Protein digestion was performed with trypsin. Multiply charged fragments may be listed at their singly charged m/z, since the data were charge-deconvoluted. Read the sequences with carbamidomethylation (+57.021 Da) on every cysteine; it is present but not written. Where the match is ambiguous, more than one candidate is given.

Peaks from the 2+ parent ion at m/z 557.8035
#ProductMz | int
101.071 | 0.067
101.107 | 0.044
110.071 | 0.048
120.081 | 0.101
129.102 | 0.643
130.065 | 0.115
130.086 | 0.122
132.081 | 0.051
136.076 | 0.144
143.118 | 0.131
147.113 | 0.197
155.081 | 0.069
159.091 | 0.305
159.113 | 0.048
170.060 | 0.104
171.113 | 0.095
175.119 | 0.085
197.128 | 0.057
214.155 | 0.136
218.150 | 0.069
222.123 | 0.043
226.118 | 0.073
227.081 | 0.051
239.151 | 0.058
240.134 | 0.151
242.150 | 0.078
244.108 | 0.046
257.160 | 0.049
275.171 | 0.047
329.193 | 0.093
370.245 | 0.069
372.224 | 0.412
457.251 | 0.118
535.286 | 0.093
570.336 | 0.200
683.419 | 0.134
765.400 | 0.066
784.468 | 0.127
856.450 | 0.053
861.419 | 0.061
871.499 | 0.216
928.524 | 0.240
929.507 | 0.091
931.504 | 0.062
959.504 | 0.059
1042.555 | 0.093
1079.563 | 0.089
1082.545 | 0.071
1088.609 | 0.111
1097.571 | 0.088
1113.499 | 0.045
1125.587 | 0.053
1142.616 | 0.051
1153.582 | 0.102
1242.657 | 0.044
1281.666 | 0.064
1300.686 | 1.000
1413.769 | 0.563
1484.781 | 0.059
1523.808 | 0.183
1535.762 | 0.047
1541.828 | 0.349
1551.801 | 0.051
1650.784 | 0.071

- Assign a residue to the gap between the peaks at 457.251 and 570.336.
  The gap equals 113.085 and corresponds to leucine or isoleucine (L/I), which has a residue mass of 113.084.

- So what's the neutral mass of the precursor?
  The expression (m/z − 1.00728) × 2 evaluates to 1113.592 Da.

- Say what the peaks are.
  175.119 → y1
329.193 → y3
457.251 → y4
570.336 → y5
683.419 → y6
784.468 → y7
871.499 → y8
928.524 → y9
244.108 → b2
101.071 → imm(Q)
159.091 → imm(W)

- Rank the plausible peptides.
  WGSTLIQGPR (firm)

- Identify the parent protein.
  protein-serine/threonine phosphatase (LOC104232627, A0A1U7XCK1, Nicotiana sylvestris), residues 63 to 72; the same sequence is also encoded elsewhere (other genes: 1).